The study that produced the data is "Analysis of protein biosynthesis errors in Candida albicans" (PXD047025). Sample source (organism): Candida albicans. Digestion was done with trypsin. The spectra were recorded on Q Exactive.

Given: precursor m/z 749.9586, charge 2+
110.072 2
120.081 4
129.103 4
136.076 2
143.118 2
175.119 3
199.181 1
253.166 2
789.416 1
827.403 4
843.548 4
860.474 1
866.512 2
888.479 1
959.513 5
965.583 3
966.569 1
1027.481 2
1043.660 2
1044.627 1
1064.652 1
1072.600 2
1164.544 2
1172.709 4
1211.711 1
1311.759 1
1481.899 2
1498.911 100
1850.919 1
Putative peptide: LRE[+57.0215]SLPLVVFLR, 45%; else [+57.0215]-LRESLPLVVFLR, 25%
Same sequence; the site is what is uncertain.
Measured neutral mass: 1497.903 Da
Peak assignments (best match): 1498.911 parent; 843.548 y7; 120.081 imm F; 175.119 y1; 965.583 b8; 866.512 b7; 253.166 b2-NH3; 1043.660 y9; 1064.652 b9; 1211.711 b10